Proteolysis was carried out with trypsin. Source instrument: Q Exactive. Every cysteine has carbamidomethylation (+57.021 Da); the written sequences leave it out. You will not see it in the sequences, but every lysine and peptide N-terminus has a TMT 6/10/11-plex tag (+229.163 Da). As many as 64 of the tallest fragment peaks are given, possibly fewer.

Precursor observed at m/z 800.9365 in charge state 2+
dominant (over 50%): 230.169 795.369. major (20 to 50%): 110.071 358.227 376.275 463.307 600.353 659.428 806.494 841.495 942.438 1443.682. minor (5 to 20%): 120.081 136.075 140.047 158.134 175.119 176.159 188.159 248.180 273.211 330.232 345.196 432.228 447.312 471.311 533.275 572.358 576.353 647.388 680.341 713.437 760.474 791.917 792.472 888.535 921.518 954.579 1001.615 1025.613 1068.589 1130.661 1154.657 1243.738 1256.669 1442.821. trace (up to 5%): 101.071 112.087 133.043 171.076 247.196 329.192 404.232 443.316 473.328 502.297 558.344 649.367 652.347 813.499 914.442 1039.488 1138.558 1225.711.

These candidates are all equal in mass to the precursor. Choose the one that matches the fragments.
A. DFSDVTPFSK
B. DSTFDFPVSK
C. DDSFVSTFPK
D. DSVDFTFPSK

Candidate B.

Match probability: 0.99
Annotation: Imm-F 120.081, cleaved tag 230.169, b1 345.196, y1 376.275, a2 404.232, b2 432.228, y2 463.307, b3 533.275, a4 652.347, y4 659.428, b4 680.341, b5 795.369, y5 806.494, a6 914.442, y6 921.518, b6 942.438, b7 1039.488, y7 1068.589, b8 1138.558, y9 1256.669